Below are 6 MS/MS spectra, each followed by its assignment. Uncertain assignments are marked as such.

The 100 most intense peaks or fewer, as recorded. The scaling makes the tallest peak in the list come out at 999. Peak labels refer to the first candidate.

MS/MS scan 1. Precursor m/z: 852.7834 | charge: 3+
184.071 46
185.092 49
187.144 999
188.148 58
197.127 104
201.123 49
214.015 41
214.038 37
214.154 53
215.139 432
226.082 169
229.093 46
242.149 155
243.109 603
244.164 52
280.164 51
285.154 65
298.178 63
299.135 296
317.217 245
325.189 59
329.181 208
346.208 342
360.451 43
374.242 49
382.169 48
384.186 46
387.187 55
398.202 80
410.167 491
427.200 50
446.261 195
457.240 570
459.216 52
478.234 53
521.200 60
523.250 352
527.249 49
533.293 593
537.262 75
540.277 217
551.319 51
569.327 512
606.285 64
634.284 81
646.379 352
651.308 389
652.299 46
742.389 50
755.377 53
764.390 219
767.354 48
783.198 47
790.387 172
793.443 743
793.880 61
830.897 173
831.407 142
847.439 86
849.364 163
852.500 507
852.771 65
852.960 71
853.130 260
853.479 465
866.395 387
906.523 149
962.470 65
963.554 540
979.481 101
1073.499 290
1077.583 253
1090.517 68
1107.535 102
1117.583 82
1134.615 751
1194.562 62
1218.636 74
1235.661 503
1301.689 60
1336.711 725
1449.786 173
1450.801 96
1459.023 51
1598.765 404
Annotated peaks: {"317.217": "y3 +GLK", "446.261": "y4 +E", "533.293": "y5 +S", "646.379": "y6 +L", "793.443": "y7 +F", "906.523": "y8 +L", "963.554": "y9 +G", "1077.583": "y10 +N", "1134.615": "y11 +G", "1235.661": "y12 +T", "1336.711": "y13 +T", "1449.786": "y14 +L", "215.139": "b2 +TL", "329.181": "b3 +N", "457.240": "b4 +Q", "651.308": "b6 +PD(-h2o)", "866.395": "b8 +SQ", "979.481": "b9 +L", "1107.535": "b10 +Q", "1117.583": "y11-NH3", "1218.636": "y12-NH3", "197.127": "b2-H2O", "537.262": "b5-NH3", "634.284": "b6-NH3", "849.364": "b8-NH3", "1090.517": "b10-NH3", "187.144": "a2", "201.123": "internal-LS", "214.154": "internal-QL-CO", "229.093": "internal-GNG", "242.149": "internal-QL", "243.109": "internal-NQ", "285.154": "internal-NGL", "374.242": "internal-LFL", "387.187": "internal-LSEG", "410.167": "internal-QPD(-h2o)S", "523.250": "internal-PD(-h2o)SQL", "188.148": "a2 13C", "1450.801": "y14 13C"}
Putative IDs: {"TLNQPD(-h2o)SQLQLTTGNGLFLSEGLK": "80%", "TLNQPDS(-h2o)QLQLTTGNGLFLSEGLK": "10%"}

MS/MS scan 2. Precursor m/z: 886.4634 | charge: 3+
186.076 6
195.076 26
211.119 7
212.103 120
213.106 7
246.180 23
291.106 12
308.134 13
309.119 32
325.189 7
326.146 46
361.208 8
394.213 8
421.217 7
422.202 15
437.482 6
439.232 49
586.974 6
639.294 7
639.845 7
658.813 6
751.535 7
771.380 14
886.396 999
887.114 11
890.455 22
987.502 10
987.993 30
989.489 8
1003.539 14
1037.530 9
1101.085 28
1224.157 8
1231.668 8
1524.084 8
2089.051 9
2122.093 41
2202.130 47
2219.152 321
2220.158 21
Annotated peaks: {"246.180": "y2 +VK", "361.208": "y3 +D", "890.455": "y8", "1003.539": "y9 +L", "2122.093": "y19", "2219.152": "y20 +P", "212.103": "b2 +NP", "326.146": "b3 +N", "439.232": "b4 +L", "771.380": "b14++", "2202.130": "y20-NH3", "195.076": "b2-NH3", "308.134": "b3-H2O", "309.119": "b3-NH3", "421.217": "b4-H2O", "422.202": "b4-NH3", "325.189": "internal-PNL", "213.106": "b2 13C", "2220.158": "y20 13C"}
Putative IDs: {"NPNLPPETVDSLKNILTSNNIDVK and a sodium ion in place of a proton (+21.982 Da), position not fixed by the fragments": "40%"}

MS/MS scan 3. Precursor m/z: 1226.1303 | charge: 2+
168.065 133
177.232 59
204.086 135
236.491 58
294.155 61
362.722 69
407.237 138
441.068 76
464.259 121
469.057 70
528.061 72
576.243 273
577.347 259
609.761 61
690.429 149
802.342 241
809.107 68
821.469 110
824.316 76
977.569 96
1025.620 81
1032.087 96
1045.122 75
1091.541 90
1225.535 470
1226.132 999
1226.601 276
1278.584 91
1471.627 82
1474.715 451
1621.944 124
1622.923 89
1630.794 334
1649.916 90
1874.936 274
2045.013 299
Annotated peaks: {"576.243": "y5", "824.316": "y7 +PE(na)", "1278.584": "y11", "1474.715": "y13 +PV", "1630.794": "y15 +GV", "1874.936": "y17 +LM", "2045.013": "y19 +GI", "1091.541": "y20++ +H", "407.237": "b4", "464.259": "b5 +G", "577.347": "b6 +I", "690.429": "b7 +L", "821.469": "b8 +M", "977.569": "b10 +GV", "1226.132": "p++", "294.155": "internal-VHG"}
Putative IDs: {"AVVHGILMGVPVPFPIPEPDGC(cam)K plus a sodium ion in place of a proton (+21.982 Da), site not determined": "40%"}

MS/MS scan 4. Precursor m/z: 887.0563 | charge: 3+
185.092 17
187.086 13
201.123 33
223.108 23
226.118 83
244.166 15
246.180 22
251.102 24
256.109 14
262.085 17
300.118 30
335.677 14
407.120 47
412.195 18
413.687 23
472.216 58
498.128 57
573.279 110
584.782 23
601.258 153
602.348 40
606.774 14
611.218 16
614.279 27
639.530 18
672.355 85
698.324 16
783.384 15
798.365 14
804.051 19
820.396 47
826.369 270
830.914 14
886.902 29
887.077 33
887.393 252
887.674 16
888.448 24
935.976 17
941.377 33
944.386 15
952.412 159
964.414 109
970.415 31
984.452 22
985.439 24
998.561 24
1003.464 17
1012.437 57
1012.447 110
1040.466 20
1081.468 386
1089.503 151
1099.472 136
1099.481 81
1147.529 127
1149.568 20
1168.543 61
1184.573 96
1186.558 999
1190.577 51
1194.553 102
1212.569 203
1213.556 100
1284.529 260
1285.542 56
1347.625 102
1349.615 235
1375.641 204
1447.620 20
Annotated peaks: {"246.180": "y2 +VK", "985.439": "y8", "1284.529": "y11 +PSD", "1447.620": "y12 +Y", "472.216": "b4", "601.258": "b5 +E", "698.324": "b6 +P", "826.369": "b7 +Q", "413.687": "b7++", "1012.447": "b8 +W", "1099.481": "b9 +S", "1212.569": "b10 +L", "1375.641": "b11 +Y", "573.279": "y5-H3PO4", "672.355": "y6-H3PO4", "1089.503": "y10-H3PO4", "1186.558": "y11-H3PO4", "1349.615": "y12-H3PO4", "1081.468": "b9-H2O", "1194.553": "b10-H2O", "984.452": "a8", "1184.573": "a10", "1347.625": "a11", "185.092": "internal-PS", "201.123": "internal-SL", "226.118": "internal-PQ", "300.118": "internal-PSD", "412.195": "internal-PQW", "614.279": "internal-PSDSQV", "1285.542": "y11 13C"}
Putative IDs: {"ERADEPQWSLYPSDSQVS(ph)EEVK": "90%"}
Theoretical neutral mass: 2658.1487 Da
Backbone bonds with an ion: 10 of 21
Residues the ladder does not order: E1-D4, P12-D14, S15-E20, V21-K22

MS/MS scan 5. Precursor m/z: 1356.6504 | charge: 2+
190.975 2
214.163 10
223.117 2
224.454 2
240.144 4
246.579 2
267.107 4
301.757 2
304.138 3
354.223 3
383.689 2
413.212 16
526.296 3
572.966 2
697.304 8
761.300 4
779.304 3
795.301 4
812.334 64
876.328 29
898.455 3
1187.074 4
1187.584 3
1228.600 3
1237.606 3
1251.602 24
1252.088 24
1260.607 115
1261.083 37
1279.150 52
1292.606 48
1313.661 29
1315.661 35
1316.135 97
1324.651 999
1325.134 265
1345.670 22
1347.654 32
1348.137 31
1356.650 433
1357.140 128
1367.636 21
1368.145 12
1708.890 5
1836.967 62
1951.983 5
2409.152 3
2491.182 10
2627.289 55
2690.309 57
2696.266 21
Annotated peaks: {"1836.967": "y15", "1951.983": "y16 +D", "2409.152": "y20", "304.138": "b2 +RM(ox)", "761.300": "b6", "876.328": "b7 +D", "240.144": "b2-CH4SO", "697.304": "b6-CH4SO", "812.334": "b7-CH4SO", "1324.651": "p-CH4SO++", "1347.654": "p-H2O++", "1348.137": "p-NH3++", "1356.650": "p++", "1357.140": "p++ 13C"}
Putative IDs: {"RM(ox)PC(cam)AEDYLSVVLNQLC(cam)VLHEK plus a sodium ion in place of a proton (+21.982 Da), site not determined": "30%", "RMP(ox)C(cam)AEDYLSVVLNQLC(cam)VLHEK plus a sodium ion in place of a proton (+21.982 Da), site not determined": "10%"}

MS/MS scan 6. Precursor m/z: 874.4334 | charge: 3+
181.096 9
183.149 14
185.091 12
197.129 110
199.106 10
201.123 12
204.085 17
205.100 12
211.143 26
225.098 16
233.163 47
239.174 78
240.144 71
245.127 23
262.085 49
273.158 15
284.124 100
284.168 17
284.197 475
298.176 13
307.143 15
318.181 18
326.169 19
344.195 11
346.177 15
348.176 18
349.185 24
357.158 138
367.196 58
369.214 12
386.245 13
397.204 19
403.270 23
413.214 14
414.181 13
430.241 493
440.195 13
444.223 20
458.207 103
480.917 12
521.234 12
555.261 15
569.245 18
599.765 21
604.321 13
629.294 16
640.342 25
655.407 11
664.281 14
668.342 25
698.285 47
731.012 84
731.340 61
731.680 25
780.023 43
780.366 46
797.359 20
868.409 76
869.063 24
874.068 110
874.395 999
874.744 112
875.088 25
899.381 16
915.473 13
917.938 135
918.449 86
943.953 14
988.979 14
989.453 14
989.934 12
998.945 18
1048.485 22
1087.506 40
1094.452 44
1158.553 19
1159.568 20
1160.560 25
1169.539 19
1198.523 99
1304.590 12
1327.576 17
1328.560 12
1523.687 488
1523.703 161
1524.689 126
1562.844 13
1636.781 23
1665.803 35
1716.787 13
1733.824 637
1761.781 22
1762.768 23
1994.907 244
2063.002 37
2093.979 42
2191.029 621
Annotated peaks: {"430.241": "y4", "899.381": "y7 +C(cam)H(cam)D", "1198.523": "y10 +GEL", "599.765": "y10++", "1327.576": "y11 +E", "664.281": "y11++", "1523.687": "y13 +PV", "1636.781": "y14 +L", "1733.824": "y15 +P", "917.938": "y16++ +T", "1994.907": "y17 +C(cam)", "2093.979": "y18 +V", "2191.029": "y19 +P", "1169.539": "y20++ +F", "284.197": "b3 +GLL", "245.127": "y2-NH3", "413.214": "y4-NH3", "1716.787": "y15-NH3", "989.453": "y17-NH3++", "1160.560": "y20-H2O++", "1087.506": "b19-H2O++", "181.096": "internal-TP-H2O", "183.149": "internal-PL-CO", "197.129": "internal-PV", "199.106": "internal-TP", "211.143": "internal-PL", "262.085": "internal-C(cam)T", "284.124": "internal-DPA", "326.169": "internal-PVE", "344.195": "internal-FPV", "357.158": "internal-PVC(cam)", "458.207": "internal-PVC(cam)T", "555.261": "internal-PVC(cam)TP", "668.342": "internal-PVC(cam)TPL", "1524.689": "y13 13C"}
Putative IDs: {"GLLFPVC(cam)TPLPVEGELC(cam)H(cam)DPASR": "60%", "GLLFPVC(cam)TPLPVEGELC(cam)HD(cam)PASR": "15%"}

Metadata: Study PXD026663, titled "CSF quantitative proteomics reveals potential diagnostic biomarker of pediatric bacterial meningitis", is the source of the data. The biological source of the sample is Homo sapiens. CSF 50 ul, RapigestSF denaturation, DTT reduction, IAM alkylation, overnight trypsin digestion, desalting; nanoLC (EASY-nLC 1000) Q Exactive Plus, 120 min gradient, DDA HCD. The enzyme used for digestion was trypsin. Note that fragments of known charge are reported as if singly charged.